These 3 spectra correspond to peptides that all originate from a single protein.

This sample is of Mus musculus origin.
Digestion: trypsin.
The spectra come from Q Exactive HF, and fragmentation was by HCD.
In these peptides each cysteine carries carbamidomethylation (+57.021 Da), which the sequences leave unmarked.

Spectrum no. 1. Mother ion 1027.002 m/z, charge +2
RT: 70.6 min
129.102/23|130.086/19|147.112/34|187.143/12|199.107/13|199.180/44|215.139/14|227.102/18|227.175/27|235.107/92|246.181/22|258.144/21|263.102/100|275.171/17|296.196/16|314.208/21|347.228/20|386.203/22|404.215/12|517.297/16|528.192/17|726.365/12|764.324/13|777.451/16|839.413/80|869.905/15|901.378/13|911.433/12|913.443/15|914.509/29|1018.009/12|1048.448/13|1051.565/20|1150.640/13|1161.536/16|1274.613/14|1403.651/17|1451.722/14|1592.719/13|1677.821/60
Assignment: DFLPEGEDVHHFLLEQK
Confidence: 99%
Matched peaks: 147.11 -> y1, 275.17 -> y2, 404.22 -> y3, 517.30 -> y4, 777.45 -> y6, 914.51 -> y7, 1051.57 -> y8, 1150.64 -> y9, 1451.72 -> y12, 726.37 -> y12^2, 1677.82 -> y14, 839.41 -> y14^2, 263.10 -> b2, 129.10 -> y1-H2O, 130.09 -> y1-NH3, 258.14 -> y2-NH3, 386.20 -> y3-H2O, 235.11 -> a2, 199.11 -> int(PE-CO), 199.18 -> int(LL-CO), 227.10 -> int(PE), 227.18 -> int(LL), 528.19 -> int(PEGED)

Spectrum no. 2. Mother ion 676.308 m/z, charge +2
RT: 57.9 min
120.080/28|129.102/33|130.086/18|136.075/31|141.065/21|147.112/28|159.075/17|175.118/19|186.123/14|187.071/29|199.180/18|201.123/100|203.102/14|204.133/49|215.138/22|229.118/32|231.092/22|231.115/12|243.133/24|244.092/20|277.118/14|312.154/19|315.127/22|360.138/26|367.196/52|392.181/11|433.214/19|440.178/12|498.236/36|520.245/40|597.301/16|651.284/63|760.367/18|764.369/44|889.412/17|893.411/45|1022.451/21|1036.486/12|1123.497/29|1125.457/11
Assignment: DITEEIMSGGGSR
Confidence: 99%
Matched peaks: 175.12 -> y1, 433.21 -> y5, 520.25 -> y6, 651.28 -> y7, 764.37 -> y8, 893.41 -> y9, 1022.45 -> y10, 1123.50 -> y11, 229.12 -> b2, 312.15 -> b3-H2O, 201.12 -> a2, 360.14 -> int(TEE)

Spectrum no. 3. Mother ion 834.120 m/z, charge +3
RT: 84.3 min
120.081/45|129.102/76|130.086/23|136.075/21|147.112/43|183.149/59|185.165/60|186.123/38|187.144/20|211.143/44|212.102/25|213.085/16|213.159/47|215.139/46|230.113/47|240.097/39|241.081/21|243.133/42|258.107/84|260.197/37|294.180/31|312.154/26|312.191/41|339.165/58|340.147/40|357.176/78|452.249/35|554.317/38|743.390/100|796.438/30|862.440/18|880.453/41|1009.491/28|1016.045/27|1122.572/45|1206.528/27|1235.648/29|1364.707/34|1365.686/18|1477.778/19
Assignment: QEVLPLTLELEILEHPQEELK
Confidence: 99%
Matched peaks: 147.11 -> y1, 260.20 -> y2, 743.39 -> y6, 880.45 -> y7, 1009.49 -> y8, 1122.57 -> y9, 1235.65 -> y10, 1364.71 -> y11, 1477.78 -> y12, 1016.05 -> y17^2, 258.11 -> b2, 357.18 -> b3, 129.10 -> y1-H2O, 130.09 -> y1-NH3, 862.44 -> y7-H2O, 240.10 -> b2-H2O, 241.08 -> b2-NH3, 339.17 -> b3-H2O, 340.15 -> b3-NH3, 452.25 -> b4-H2O, 230.11 -> a2, 183.15 -> int(LP-CO), 185.17 -> int(VL-CO), 187.14 -> int(LT-CO), 211.14 -> int(LP), 213.16 -> int(VL), 215.14 -> int(LT), 243.13 -> int(LE), 294.18 -> int(PLT-H2O), 312.19 -> int(PLT), 554.32 -> int(PLTLE)

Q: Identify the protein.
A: Eukaryotic translation initiation factor 4 gamma 3 (Eif4g3, Q80XI3).